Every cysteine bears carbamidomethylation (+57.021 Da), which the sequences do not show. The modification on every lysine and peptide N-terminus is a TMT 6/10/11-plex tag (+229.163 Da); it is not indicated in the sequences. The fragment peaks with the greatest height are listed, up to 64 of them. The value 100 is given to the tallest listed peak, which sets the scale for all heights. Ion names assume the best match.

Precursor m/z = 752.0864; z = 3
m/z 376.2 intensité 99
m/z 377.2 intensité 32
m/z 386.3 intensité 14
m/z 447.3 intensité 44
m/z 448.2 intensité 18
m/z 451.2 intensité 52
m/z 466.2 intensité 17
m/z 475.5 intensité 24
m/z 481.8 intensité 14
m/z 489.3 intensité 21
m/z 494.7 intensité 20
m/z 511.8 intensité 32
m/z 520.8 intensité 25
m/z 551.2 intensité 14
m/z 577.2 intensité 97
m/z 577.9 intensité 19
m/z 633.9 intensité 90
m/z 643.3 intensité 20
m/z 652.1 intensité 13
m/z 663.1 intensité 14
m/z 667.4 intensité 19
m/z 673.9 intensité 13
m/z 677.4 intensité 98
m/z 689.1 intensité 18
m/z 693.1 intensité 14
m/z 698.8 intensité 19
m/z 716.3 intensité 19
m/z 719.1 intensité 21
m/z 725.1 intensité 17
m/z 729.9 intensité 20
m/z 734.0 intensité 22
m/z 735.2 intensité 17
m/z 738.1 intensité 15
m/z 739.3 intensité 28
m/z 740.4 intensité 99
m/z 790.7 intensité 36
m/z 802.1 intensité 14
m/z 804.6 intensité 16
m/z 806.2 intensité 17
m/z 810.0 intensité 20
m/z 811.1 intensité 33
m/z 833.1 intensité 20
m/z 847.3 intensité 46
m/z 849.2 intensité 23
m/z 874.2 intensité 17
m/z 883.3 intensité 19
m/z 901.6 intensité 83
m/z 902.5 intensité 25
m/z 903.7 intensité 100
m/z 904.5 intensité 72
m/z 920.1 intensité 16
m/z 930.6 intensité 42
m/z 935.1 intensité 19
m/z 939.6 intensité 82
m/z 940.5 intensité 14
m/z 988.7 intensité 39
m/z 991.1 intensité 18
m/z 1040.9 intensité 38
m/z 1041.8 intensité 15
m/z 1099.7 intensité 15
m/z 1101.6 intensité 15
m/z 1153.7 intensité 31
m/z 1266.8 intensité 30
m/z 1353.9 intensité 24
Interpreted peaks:
  376.2 y1
  677.4 b10 2+
  577.2 b8 2+
  633.9 b9 2+
  901.6 y6
  988.7 y7
  377.2 y1 M+1
  1153.7 b8
  1266.8 b9
  902.5 y6 M+1
  475.5 y2
  1353.9 b10
  833.1 b13 2+
  804.6 y5
  1101.6 y8
Rank 1: NFLDYSALLSPDVN(+0.98)VK (0.98)
Modified residues: deamidation on N14; Calculated mass: 2253.2298 Da; Intensity explained: 35%; Bond coverage: 7 of 15; From protein: ZZ-type domain-containing protein (PAPYR_6904, A0ABQ8UJT9); Residues: 57-72; Measured neutral mass: 2253.237 Da; Residues the ladder does not order: N1-L8, D12-V13

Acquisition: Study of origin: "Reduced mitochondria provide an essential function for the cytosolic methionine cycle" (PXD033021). The specimen is from Paratrimastix pyriformis. Conditions of this sample: material: cells; tmt channels: differential centrifugation subcellular fractions (LOPIT). Digest: trypsin. The fragmentation method was CID, and the measurements were made on Orbitrap Fusion. Fragments were measured at unit resolution, so match them within 0.5 m/z.